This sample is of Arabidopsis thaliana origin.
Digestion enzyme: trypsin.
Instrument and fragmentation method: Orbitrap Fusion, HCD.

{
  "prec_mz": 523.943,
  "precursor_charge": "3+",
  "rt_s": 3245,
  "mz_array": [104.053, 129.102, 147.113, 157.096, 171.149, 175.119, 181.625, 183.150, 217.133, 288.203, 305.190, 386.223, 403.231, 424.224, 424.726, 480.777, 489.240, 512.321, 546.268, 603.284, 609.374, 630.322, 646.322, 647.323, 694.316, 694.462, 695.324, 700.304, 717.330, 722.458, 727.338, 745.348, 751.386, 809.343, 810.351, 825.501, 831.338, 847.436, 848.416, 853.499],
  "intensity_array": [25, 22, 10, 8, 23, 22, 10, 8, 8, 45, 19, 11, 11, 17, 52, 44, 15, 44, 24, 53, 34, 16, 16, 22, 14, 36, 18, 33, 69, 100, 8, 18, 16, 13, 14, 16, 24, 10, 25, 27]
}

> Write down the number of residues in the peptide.
A total of 14 residues.

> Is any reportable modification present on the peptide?
No, none.

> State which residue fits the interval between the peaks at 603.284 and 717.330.
Difference 114.046, in line with asparagine (N) (residue mass 114.043).

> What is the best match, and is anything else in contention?
  IRLEPLMNGGGQER	very strong, 99%

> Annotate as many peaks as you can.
{"104.053": "immonium M", "175.119": "y1", "305.190": "b5^2", "489.240": "y4", "512.321": "b4", "546.268": "y5", "603.284": "y6", "609.374": "b5", "694.462": "a6", "700.304": "y7-NH3", "717.330": "y7", "722.458": "b6", "825.501": "a7", "831.338": "y8-NH3", "853.499": "b7"}

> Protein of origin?
Cysteine desulfurase, mitochondrial (NIFS1, O49543), residues 272 to 285 (not unique: other genes encoding it, 2).